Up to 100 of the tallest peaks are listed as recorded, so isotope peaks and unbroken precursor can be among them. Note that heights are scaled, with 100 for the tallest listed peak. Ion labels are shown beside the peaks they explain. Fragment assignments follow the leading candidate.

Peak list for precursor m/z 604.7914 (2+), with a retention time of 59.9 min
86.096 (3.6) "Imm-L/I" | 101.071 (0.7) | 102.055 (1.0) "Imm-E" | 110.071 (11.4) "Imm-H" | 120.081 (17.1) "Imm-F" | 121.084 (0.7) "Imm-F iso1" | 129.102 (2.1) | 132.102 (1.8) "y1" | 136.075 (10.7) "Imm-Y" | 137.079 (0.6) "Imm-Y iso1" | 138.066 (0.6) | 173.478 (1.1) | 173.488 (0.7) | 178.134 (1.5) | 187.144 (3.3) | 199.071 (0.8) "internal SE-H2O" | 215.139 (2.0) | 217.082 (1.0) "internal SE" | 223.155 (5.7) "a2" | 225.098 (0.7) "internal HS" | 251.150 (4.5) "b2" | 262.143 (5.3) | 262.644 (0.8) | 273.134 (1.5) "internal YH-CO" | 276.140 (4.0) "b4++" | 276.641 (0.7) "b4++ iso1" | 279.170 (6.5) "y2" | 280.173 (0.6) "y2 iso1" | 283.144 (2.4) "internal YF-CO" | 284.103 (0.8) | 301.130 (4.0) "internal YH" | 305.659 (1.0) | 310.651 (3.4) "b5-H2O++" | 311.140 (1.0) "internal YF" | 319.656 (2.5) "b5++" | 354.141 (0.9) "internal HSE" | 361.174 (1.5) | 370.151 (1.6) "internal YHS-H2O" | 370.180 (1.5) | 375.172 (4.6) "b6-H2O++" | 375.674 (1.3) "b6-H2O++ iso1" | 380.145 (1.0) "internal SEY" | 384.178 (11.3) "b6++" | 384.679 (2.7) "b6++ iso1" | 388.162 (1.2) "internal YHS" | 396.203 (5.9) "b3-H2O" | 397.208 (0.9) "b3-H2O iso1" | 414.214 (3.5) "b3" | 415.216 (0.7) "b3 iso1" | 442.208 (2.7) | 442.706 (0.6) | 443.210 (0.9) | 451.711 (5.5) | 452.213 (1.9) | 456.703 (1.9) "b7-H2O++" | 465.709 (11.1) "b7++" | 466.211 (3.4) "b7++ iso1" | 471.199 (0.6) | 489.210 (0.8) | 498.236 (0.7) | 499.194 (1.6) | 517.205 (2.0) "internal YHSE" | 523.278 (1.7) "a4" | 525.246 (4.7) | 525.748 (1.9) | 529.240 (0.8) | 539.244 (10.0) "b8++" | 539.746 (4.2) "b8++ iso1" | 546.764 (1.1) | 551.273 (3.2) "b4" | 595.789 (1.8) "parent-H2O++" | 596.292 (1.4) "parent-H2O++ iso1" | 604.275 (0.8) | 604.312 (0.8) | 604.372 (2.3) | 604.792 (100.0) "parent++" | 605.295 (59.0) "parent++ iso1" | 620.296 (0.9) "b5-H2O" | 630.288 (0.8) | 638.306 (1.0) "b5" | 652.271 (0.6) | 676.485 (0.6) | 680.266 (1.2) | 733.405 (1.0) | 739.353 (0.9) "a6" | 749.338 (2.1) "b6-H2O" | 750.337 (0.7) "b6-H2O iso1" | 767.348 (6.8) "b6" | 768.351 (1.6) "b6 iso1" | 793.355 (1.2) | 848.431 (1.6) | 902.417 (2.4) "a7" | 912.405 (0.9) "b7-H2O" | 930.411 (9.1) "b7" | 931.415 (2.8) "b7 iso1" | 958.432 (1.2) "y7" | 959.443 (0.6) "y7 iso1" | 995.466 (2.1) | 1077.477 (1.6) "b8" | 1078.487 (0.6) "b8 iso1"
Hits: {"HIYHSEYFL": "very high"}
Modified residues: none
Molecular formula: C59H77N13O15
Theoretical neutral mass: 1207.5662 Da
Precursor error: +1.7 ppm
Share of listed intensity explained: 86%
Bond coverage: 7 of 8
Protein: Activating signal cointegrator 1 complex subunit 3 (ASCC3, Q8N3C0)
Position in protein: 1231-1239
Species: Homo sapiens
Neutral mass: 1207.568 Da

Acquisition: This sample is of Homo sapiens origin. Experimental condition: run type: fraction series; strain: SK-N-MC expressing HLA-A*02:01; material: cells; health: Ewing sarcoma; treatment: interferon gamma; dose: 100 IU/mL; time: 24 h; extract: HLA class I peptides (bb7.2 immunoprecipitation); fraction: 4. The peptides under study were measured in the absence of a protease digestion step. The instrument was Orbitrap Fusion, and the fragmentation method was HCD.